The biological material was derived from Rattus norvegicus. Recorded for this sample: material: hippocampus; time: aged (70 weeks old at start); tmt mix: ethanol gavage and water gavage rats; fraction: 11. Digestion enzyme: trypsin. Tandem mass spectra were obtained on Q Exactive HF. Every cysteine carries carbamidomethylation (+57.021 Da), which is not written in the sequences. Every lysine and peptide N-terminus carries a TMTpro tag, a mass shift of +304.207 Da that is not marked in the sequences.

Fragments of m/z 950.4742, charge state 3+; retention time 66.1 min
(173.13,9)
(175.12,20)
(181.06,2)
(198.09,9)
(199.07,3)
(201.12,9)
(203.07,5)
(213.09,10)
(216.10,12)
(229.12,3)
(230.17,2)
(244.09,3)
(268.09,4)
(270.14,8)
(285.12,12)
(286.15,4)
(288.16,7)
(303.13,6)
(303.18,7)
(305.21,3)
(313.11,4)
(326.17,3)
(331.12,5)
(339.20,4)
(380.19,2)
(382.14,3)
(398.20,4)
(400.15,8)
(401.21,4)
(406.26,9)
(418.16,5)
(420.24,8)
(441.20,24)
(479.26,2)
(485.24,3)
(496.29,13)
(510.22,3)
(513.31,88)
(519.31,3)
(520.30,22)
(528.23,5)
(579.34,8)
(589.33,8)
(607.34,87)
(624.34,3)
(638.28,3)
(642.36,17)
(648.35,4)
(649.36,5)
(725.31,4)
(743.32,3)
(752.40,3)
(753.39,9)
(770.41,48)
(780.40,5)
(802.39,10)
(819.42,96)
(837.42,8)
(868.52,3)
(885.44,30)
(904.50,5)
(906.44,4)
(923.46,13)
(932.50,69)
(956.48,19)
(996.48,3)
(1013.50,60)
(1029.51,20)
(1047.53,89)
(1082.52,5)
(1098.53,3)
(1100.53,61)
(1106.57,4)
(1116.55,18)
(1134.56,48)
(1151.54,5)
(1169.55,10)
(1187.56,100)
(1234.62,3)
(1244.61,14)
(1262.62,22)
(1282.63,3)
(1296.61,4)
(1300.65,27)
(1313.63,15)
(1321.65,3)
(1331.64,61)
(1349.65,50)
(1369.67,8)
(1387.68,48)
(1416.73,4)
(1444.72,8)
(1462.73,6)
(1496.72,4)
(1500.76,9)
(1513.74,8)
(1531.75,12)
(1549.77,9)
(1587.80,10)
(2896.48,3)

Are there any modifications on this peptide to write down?
No, none to report.

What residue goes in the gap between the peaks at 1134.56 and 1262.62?
That is a gap of 128.06, so it matches glutamine (Q) (residue mass 128.06).

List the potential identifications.
TNSPDLDSQSLSLSSGADQEPLQR (almost certain)

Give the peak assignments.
[(1187.56, "y11"), (819.42, "b5"), (1047.53, "b7"), (513.31, "y4"), (607.34, "b3"), (932.50, "b6"), (1100.53, "y10"), (1331.64, "b10-H2O"), (1013.50, "y9"), (1349.65, "b10"), (1134.56, "b8"), (770.41, "y6"), (1387.68, "y13"), (885.44, "y7"), (1300.65, "y12"), (441.20, "PDLD internal"), (1262.62, "b9"), (520.30, "b2"), (175.12, "y1"), (1029.51, "b7-H2O"), (956.48, "y8"), (1116.55, "b8-H2O"), (642.36, "y5"), (1244.61, "b9-H2O"), (496.29, "y4-NH3"), (1531.75, "b12-H2O"), (285.12, "SQS-H2O internal"), (216.10, "SQ internal"), (213.09, "PD internal"), (1587.80, "y15"), (1169.55, "y11-H2O"), (802.39, "b5-NH3"), (173.13, "SL-CO internal"), (201.12, "SL internal"), (198.09, "SQ-H2O internal"), (406.26, "b1"), (1500.76, "y14"), (753.39, "y6-NH3"), (1549.77, "b12"), (589.33, "b3-H2O"), (1444.72, "b11-H2O"), (270.14, "SLS-H2O internal"), (579.34, "a3"), (1369.67, "y13-H2O"), (288.16, "SLS internal"), (303.18, "y2"), (1462.73, "b11"), (303.13, "SQS internal"), (1082.52, "y10-H2O"), (528.23, "PDLDS internal"), (203.07, "DS internal"), (331.12, "DSQ internal"), (904.50, "a6"), (418.16, "DSQS internal"), (339.20, "PLQ internal"), (313.11, "DSQ-H2O internal"), (1106.57, "a8"), (286.15, "y2-NH3"), (1282.63, "y12-H2O"), (1234.62, "a9"), (229.12, "DL internal"), (244.09, "DQ internal"), (326.17, "PDL internal"), (305.21, "tag ion"), (752.40, "y6-H2O"), (996.48, "y9-NH3"), (1321.65, "a10"), (624.34, "y5-H2O")]

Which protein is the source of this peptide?
Actin-binding LIM protein 2 (Ablim2, Q6KC51), residues 475 to 498; it is shared, with other genes numbering 1.

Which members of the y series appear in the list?
y1, y2, y4, y5, y6, y7, y8, y9, y10, y11, y12, y13, y14 and y15.

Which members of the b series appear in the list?
b1, b2, b3, b5, b6, b7, b8, b9, b10, b11 and b12.

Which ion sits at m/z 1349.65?
You are looking at b10 at m/z 1349.65, which corresponds to the first 10 residues (TNSPDLDSQS), charge 1+.